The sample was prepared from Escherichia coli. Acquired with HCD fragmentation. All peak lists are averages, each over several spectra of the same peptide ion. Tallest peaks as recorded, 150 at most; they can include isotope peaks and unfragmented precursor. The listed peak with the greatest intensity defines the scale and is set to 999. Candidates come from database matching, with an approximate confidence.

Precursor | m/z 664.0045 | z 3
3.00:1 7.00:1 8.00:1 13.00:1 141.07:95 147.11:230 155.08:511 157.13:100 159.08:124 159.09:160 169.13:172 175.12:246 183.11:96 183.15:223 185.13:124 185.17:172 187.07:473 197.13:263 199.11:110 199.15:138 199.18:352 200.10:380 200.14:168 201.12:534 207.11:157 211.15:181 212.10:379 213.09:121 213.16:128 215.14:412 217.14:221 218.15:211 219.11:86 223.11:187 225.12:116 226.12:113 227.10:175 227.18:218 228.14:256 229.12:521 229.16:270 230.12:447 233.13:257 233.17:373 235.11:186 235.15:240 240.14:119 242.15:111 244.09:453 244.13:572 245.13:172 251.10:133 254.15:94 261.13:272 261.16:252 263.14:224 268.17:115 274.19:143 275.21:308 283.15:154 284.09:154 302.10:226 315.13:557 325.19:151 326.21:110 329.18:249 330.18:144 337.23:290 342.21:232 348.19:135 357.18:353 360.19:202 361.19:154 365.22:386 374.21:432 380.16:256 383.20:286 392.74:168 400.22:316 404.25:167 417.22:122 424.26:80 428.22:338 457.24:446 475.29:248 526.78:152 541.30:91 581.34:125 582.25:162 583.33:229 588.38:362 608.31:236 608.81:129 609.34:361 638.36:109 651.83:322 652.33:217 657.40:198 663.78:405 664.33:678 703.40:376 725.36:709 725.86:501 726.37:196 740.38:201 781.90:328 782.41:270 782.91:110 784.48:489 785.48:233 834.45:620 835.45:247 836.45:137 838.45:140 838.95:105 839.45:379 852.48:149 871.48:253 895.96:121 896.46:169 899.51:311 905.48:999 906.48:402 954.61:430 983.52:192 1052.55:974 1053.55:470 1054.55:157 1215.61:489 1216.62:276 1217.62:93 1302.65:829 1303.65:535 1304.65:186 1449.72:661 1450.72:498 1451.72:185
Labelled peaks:
ion	m/z
y1	147.11
y2	275.21
y3	404.25
y4	475.29
y5	588.38
y6	703.40
y7	834.45
y8	905.48
y9	1052.55
y9^2	526.78
y10	1215.61
y10^2	608.31
y11	1302.65
y11^2	651.83
y12	1449.72
y12^2	725.36
y13^2	781.90
y14^2	838.45
y15^2	895.96
b3	200.10
b4	315.13
b5	428.22
b6	541.30
a5	400.22
int GAD	244.09
int AEK	329.18
int IFS-H2O	330.18
int DLI	342.21
int IFS	348.19
int GADL	357.18
y10^2 M+1	608.81
y11^2 M+1	652.33
y12^2 M+1	725.86
y12^2 M+2	726.37
y13^2 M+1	782.41
y13^2 M+2	782.91
y7 M+1	835.45
y7 M+2	836.45
y14^2 M+1	838.95
y15^2 M+1	896.46
y8 M+1	906.48
y9 M+1	1053.55
y9 M+2	1054.55
y10 M+1	1216.62
y10 M+2	1217.62
y11 M+1	1303.65
y11 M+2	1304.65
y12 M+1	1450.72
y12 M+2	1451.72
Suggested sequence: AGADLIFSYFAMDLAEKK
Reliability: secure
Competing matches: -
PTMs: none | Elemental formula: C92H140N20O27S | Matched intensity: 45% | Stretches of unproven order: A1-A3